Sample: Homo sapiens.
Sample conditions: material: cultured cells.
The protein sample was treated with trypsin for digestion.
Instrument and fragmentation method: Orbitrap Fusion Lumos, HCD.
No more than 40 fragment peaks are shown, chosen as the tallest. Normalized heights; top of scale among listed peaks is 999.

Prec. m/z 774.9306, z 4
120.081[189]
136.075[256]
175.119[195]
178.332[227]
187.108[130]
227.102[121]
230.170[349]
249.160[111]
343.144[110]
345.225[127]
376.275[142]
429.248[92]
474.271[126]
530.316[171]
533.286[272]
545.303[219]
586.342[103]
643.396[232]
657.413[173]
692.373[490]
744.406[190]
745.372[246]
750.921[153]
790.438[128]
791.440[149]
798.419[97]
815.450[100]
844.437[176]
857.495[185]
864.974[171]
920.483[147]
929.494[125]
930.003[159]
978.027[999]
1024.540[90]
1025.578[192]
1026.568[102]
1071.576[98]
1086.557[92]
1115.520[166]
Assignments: {"y1": 175.119, "internal VS": 187.108, "internal PE": 227.102, "tag ion": 230.170, "b6 2+": 429.248, "internal K[TMT6plex]GD": 530.316, "y4": 533.286, "b4": 643.396, "internal EGK[TMT6plex]L": 657.413, "y6": 745.372, "y11 2+": 750.921, "b13-NH3 2+": 790.438, "y12 2+": 815.450, "y7": 844.437, "b6": 857.495, "y13 2+": 864.974, "y14-H2O 2+": 920.483, "y14 2+": 929.494, "y14 2+ isotope": 930.003, "y15 2+": 978.027, "b8-H2O": 1025.578, "b8-NH3": 1026.568, "y9": 1086.557}
Sequences that fit: {"IK[TMT6plex]GDVDVSVPEVEGK[TMT6plex]LEVPDMNIR": "99%"}
Modifications: a TMT 6/10/11-plex tag on K2 and a TMT 6/10/11-plex tag on K15
Theoretical neutral mass: 3095.6942 Da
Precursor error: -0.3 ppm
Intensity explained: 62%
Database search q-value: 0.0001
Protein match: Neuroblast differentiation-associated protein AHNAK (AHNAK, Q09666)
Position in protein: 2467-2490
Precursor neutral mass: 3095.693 Da
Residues whose order the peaks leave open: I1-D4, V5-D6, V7-V9, G14-K15, L16-E17, P19-D20, M21-I23